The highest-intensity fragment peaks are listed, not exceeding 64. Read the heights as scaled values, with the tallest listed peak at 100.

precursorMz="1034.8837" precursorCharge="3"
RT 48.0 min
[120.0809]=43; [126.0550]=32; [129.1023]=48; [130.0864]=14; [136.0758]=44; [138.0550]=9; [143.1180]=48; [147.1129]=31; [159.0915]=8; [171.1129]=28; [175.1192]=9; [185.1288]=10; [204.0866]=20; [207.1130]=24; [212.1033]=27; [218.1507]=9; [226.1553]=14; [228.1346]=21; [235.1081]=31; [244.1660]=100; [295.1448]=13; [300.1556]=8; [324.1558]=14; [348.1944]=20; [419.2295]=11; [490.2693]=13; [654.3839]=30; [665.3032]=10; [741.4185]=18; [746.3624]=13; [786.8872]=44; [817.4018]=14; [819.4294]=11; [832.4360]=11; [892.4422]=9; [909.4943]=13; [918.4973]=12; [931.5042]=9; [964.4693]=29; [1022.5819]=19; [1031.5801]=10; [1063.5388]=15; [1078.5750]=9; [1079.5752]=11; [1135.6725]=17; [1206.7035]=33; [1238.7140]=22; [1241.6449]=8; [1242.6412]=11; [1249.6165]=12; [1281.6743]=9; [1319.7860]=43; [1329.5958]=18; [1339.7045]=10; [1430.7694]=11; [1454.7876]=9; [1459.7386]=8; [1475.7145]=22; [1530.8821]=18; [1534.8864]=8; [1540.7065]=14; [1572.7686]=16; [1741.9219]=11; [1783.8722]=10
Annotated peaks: nothing assigned
Assignment: no peptide assigned

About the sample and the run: The protease used was trypsin. Which instrument and fragmentation? Q Exactive HF and HCD.